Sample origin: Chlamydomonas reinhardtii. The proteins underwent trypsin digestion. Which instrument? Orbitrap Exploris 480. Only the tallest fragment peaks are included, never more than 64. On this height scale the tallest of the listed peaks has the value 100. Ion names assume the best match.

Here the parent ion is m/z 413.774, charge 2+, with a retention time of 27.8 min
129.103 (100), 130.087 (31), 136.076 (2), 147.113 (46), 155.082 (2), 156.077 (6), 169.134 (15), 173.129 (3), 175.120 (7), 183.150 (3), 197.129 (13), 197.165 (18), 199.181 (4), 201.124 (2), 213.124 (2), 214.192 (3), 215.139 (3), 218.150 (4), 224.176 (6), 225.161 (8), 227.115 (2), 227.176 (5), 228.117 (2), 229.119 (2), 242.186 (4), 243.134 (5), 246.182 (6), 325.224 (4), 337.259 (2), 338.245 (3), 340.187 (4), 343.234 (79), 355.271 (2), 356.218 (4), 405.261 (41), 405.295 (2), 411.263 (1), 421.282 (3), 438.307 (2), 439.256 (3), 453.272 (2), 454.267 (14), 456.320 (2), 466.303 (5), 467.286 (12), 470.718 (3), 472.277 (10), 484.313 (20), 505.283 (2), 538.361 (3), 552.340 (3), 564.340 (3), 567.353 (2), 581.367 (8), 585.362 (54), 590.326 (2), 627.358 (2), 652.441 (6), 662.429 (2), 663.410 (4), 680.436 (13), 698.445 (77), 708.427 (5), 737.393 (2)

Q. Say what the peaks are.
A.
| m/z | ion |
|---|---|
| 147.113 | y1 +K |
| 246.182 | y2 +V |
| 343.234 | y3 +P |
| 472.277 | y4 +E |
| 585.362 | y5 +L |
| 698.445 | y6 +L |
| 242.186 | b2 +KL |
| 355.271 | b3 +L |
| 484.313 | b4 +E |
| 581.367 | b5 +P |
| 680.436 | b6 +V |
| 129.103 | y1-H2O |
| 130.087 | y1-NH3 |
| 325.224 | y3-H2O |
| 454.267 | y4-H2O |
| 567.353 | y5-H2O |
| 224.176 | b2-H2O |
| 225.161 | b2-NH3 |
| 337.259 | b3-H2O |
| 338.245 | b3-NH3 |
| 466.303 | b4-H2O |
| 467.286 | b4-NH3 |
| 564.340 | b5-NH3 |
| 662.429 | b6-H2O |
| 663.410 | b6-NH3 |
| 214.192 | a2 |
| 456.320 | a4 |
| 652.441 | a6 |
| 405.261 | precursor-NH3^2 |
| 169.134 | int. PV-CO |
| 197.129 | int. PV |
| 199.181 | int. LL-CO |
| 215.139 | int. LE-CO |
| 227.176 | int. LL |
| 243.134 | int. LE |
| 340.187 | int. LEP |
| 356.218 | int. LLE |
| 439.256 | int. LEPV |
| 453.272 | int. LLEP |

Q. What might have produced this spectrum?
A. KLLEPVK
Conf.: very strong, 99%

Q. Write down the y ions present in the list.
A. y1, y2, y3, y4, y5 and y6.

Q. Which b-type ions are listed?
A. b2, b3, b4, b5 and b6.

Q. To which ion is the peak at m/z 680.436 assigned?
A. At m/z 680.436: b6, corresponding to the first 6 residues (KLLEPV), charge 1+.

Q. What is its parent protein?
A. Cytochrome c peroxidase, mitochondrial (CHLRE_09g401886v5, A0A2K3DF40), residues 179 to 185.